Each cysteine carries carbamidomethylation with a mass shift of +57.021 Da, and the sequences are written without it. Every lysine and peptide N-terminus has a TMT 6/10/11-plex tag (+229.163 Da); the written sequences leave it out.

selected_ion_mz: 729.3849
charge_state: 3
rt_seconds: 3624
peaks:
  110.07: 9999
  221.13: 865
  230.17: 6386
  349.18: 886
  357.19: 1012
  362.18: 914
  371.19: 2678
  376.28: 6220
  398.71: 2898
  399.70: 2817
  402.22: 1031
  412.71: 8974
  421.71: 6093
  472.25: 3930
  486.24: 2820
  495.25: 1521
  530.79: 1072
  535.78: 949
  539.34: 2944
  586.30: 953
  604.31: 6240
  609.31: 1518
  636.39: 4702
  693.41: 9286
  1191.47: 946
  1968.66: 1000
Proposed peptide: GDTTHTFVEYLGPYK (confident)
Mods: only the fixed ones | Monoisotopic mass: 2185.1461 Da | Mass error: -6.1 ppm | Intensity explained: 83% | Bond coverage: 10 of 14 | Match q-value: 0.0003 | Measured neutral mass: 2185.133 Da | Residues whose order the peaks leave open: G1-D2, V8-E9, Y10-L11
Fragment assignments: 110.07 imm(H), 230.17 tag ion, 362.18 b5-H2O²⁺, 371.19 b5²⁺, 376.28 y1, 402.22 b2, 412.71 b6-H2O²⁺, 421.71 b6²⁺, 486.24 b7-H2O²⁺, 495.25 b7²⁺, 535.78 b8-H2O²⁺, 539.34 y2, 586.30 b4-H2O, 604.31 b4, 609.31 b9²⁺, 636.39 y3, 693.41 y4

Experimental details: Sample organism: Danio rerio. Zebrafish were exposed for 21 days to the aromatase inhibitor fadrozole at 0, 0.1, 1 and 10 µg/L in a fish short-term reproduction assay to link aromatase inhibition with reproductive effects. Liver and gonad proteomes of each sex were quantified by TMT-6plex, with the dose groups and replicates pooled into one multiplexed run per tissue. Conditions of this sample: material: liver; time: 21 days exposure. Protease: trypsin. Instrument: Q Exactive.